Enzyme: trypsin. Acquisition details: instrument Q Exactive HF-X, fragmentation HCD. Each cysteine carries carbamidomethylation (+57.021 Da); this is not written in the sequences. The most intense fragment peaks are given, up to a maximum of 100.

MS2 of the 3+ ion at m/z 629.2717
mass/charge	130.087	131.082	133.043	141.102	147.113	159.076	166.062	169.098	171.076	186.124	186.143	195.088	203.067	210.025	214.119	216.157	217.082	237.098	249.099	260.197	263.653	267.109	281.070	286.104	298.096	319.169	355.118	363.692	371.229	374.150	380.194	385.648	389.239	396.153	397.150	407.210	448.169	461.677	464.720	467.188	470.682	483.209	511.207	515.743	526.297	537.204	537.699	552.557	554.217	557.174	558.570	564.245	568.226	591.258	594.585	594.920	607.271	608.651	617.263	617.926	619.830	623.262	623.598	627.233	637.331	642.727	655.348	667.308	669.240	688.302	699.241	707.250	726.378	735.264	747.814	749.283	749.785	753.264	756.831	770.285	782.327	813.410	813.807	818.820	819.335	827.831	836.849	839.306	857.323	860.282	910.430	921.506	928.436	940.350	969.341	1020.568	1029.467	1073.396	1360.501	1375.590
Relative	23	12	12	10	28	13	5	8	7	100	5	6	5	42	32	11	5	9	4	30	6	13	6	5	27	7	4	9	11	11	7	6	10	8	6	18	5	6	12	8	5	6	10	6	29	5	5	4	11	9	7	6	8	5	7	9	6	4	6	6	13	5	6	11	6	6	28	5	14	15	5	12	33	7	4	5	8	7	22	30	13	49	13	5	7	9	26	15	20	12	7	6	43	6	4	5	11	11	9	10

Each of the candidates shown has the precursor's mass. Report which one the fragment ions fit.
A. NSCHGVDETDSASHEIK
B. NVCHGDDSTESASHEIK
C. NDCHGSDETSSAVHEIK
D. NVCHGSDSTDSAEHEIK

D
Matched fragment ions of the b and y series: 10 for A, 16 for B, 8 for C and 28 for D.

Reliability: confident, 99%
Annotation: 147.113 = y1, 260.197 = y2, 389.239 = y3, 526.297 = y4, 263.653 = y4 2+, 655.348 = y5, 726.378 = y6, 363.692 = y6 2+, 813.410 = y7, 407.210 = y7 2+, 928.436 = y8, 464.720 = y8 2+, 1375.590 = y13, 688.302 = y13 2+, 756.831 = y14 2+, 836.849 = y15 2+, 591.258 = y16 3+, 214.119 = b2, 374.150 = b3, 511.207 = b4, 568.226 = b5, 770.285 = b7, 385.648 = b7 2+, 857.323 = b8, 1073.396 = b10, 537.204 = b10 2+, 1360.501 = b13, 749.283 = b14 2+, 813.807 = b15 2+, 130.087 = y1-NH3, 371.229 = y3-H2O, 637.331 = y5-H2O, 319.169 = y5-H2O 2+, 910.430 = y8-H2O, 607.271 = y11-H2O 2+, 827.831 = y15-H2O 2+, 753.264 = b7-NH3, 839.306 = b8-H2O, 940.350 = b9-H2O, 470.682 = b9-H2O 2+, 186.124 = a2, 483.209 = a4, 623.262 = prec-H2O 3+, 623.598 = prec-NH3 3+, 131.082 = int(SA-CO), 159.076 = int(SA), 195.088 = int(HG), 203.067 = int(SD), 217.082 = int(TD), 249.099 = int(EH-H2O), 267.109 = int(EH), 298.096 = int(CH), 355.118 = int(CHG), 380.194 = int(HEI), 396.153 = int(EHE), 467.188 = int(AEHE), 133.043 = immonium C(cam), 749.785 = b14 2+ 13C